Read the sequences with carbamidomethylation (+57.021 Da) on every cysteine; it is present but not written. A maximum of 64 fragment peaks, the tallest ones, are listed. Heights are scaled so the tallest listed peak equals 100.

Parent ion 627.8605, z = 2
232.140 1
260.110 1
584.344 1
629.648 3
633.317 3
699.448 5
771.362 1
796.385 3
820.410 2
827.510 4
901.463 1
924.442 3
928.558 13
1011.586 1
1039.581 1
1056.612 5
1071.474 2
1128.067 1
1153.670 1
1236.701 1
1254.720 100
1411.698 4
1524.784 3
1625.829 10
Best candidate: TPQTQANLILR
P(correct): 0.99
Modified residues: none | Chemical formula: C54H95N17O17 | Monoisotopic mass: 1253.7092 Da | Intensity explained: 75% | Bonds covered: 5 of 10 | Observed mass: 1253.706 Da | Residues the ladder does not order: A6-R11
Identified fragments:
y6 699.448
y7 827.510
y8 928.558
y9 1056.612
y10 1153.670
y9-NH3 1039.581
p 1254.720

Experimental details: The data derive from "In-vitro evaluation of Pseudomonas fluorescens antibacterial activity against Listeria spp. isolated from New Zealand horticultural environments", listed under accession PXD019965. The sample was prepared from Pseudomonas fluorescens. Experimental condition: material: cells; medium: BHI broth; time: 24 h growth; extract: whole-cell lysate, tryptic digest. The proteins underwent trypsin digestion. The data come from TripleTOF 6600.